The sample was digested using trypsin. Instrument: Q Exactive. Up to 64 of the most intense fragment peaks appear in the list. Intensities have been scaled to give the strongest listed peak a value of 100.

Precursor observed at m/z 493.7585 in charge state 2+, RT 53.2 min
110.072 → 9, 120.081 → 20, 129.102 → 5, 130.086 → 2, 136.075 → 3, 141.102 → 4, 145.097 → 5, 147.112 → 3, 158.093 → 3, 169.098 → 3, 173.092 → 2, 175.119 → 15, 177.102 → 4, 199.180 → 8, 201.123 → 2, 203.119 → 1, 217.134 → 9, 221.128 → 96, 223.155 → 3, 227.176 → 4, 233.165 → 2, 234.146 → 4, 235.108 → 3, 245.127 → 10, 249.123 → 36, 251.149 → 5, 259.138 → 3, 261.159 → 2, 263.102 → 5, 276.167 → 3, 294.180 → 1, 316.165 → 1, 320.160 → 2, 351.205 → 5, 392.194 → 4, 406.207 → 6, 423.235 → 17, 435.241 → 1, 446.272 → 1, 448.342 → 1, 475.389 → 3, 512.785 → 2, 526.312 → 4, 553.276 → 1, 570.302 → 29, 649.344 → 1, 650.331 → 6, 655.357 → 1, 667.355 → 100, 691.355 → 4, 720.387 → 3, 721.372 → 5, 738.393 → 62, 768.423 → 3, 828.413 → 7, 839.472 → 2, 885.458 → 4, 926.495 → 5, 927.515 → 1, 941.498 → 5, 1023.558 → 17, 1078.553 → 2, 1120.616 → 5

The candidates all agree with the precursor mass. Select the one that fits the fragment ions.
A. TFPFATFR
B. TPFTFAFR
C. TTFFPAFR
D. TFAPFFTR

The answer is D. Matched b and y ions: 5 for A, 2 for B, 2 for C and 9 for D.

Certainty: almost certain
Peak identities: y5 = 667.355 | a2 = 221.128 | y6 = 738.393 | b2 = 249.123 | y4 = 570.302 | imm. F = 120.081 | y3 = 423.235 | y1 = 175.119 | internal PF = 245.127 | internal PF-CO = 217.134 | y5-NH3 = 650.331 | y3-NH3 = 406.207 | y6-NH3 = 721.372 | internal PFF = 392.194 | y7 = 885.458 | internal AP-CO = 141.102 | y2 = 276.167 | y2-NH3 = 259.138 | y1-NH3 = 158.093 | internal AP = 169.098 | y6-H2O = 720.387 | b3 = 320.160 | y4-NH3 = 553.276 | y5-H2O = 649.344 | internal FAP = 316.165